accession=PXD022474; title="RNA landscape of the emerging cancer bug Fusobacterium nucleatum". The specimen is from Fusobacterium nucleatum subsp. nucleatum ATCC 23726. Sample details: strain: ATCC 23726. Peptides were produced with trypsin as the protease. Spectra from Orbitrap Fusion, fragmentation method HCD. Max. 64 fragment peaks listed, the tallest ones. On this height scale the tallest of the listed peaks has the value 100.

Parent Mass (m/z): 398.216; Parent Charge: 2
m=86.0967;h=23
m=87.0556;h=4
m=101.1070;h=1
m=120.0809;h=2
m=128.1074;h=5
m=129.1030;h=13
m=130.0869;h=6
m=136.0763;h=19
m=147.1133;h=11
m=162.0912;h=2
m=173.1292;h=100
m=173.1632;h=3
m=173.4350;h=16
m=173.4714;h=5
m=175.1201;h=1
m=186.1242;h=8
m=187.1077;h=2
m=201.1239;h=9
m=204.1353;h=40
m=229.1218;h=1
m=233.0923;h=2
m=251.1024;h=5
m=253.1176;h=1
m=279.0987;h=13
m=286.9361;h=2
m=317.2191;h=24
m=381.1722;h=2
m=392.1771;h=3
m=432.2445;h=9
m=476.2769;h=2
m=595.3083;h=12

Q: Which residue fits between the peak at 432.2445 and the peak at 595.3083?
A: The gap comes to 163.0638. The residue that fits is tyrosine (Y), residue mass 163.0633.

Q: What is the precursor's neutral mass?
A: Multiplying (m/z − 1.00728) by 2 gives a neutral mass of 794.417 Da.

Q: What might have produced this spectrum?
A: SLYDIGK
Reliability: 0.99

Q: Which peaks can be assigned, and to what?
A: 147.1133 y1 +K; 204.1353 y2 +G; 317.2191 y3 +I; 432.2445 y4 +D; 595.3083 y5 +Y; 201.1239 b2 +SL; 129.1030 y1-H2O; 130.0869 y1-NH3; 186.1242 y2-H2O; 187.1077 y2-NH3; 173.1292 a2; 251.1024 int(YD-CO); 279.0987 int(YD); 86.0967 immonium L/I; 101.1070 immonium K; 136.0763 immonium Y

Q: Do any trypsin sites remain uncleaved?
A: The peptide contains none.

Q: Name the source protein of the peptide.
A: TolC family protein (HMPREF0397_1344, D5RDQ9), residues 231 to 237.

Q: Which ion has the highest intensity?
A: Peak m/z 173.1292 -> a2: the first 2 residues (SL), charge 1+, minus CO.

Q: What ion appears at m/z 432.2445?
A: m/z 432.2445 is labelled y4, which refers to the last 4 residues (DIGK), charge 1+.